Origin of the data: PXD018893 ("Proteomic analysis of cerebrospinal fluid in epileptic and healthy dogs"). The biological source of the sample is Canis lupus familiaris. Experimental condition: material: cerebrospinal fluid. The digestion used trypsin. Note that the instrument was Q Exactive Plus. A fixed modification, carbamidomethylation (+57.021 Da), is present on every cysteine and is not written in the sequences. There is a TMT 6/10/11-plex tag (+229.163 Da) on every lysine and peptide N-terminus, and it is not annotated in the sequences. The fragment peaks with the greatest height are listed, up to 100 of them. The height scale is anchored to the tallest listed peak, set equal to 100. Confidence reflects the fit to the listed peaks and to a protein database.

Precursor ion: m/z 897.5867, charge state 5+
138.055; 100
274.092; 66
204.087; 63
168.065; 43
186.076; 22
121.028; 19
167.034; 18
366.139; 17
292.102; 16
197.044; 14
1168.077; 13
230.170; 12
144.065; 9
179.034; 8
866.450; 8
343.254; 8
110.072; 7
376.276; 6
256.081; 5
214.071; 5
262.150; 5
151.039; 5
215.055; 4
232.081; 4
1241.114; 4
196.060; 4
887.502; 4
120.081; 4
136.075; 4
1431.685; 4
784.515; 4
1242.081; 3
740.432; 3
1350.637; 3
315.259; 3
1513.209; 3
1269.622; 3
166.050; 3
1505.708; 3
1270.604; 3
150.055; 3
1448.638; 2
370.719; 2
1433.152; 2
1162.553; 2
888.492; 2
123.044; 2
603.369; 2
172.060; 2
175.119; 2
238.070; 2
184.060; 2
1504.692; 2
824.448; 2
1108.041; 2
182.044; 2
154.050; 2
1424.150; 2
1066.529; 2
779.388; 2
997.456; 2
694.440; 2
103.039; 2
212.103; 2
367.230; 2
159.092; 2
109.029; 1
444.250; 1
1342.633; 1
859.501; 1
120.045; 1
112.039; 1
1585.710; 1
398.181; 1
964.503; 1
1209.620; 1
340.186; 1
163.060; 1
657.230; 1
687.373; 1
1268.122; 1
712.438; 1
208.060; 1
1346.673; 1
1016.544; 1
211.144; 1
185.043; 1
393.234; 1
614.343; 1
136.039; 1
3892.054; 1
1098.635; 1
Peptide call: IPYHFPIEFPEEDN(HexNAc4Hex5Fuc1NeuAc2)R picked at isotope +1
Chance of being right: 0.90
Modified residues: an N-glycan of composition HexNAc4Hex5Fuc1NeuAc2 on N14; Formula: C187[13C]4H289N28[15N]O93; Backbone bonds with an ion: 6 of 14; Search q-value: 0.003; Neutral mass: 4482.897 Da (M+1 peak); Order taken from the database: P2-Y3, P6-F9, P10-N14
Peak annotations: {"Imm-H": 110.072, "Imm-F": 120.081, "Imm-Y": 136.075, "ox HexNAc fragment": 138.055, "ox HexNAc fragment": 144.065, "ox HexNAc-2H2O": 168.065, "y1": 175.119, "ox HexNAc-H2O": 186.076, "ox HexNAc": 204.087, "internal PI": 211.144, "tag ion": 230.170, "ox NeuAc-H2O": 274.092, "ox NeuAc": 292.102, "a1": 315.259, "internal PIE": 340.186, "b1": 343.254, "ox HexHexNAc": 366.139, "b4++": 370.719, "internal PYH": 398.181, "b5++": 444.250, "b3": 603.369, "ox HexHexNAcNeuAc": 657.230, "b9++": 687.373, "a4": 712.438, "b4": 740.432, "a5": 859.501, "b5": 887.502, "Y0++": 1066.529, "Y1++": 1168.077, "Y1+Fuc++": 1241.114, "Y2++": 1269.622, "Y2+Fuc++": 1342.633, "Y3++": 1350.637, "Y4++": 1431.685}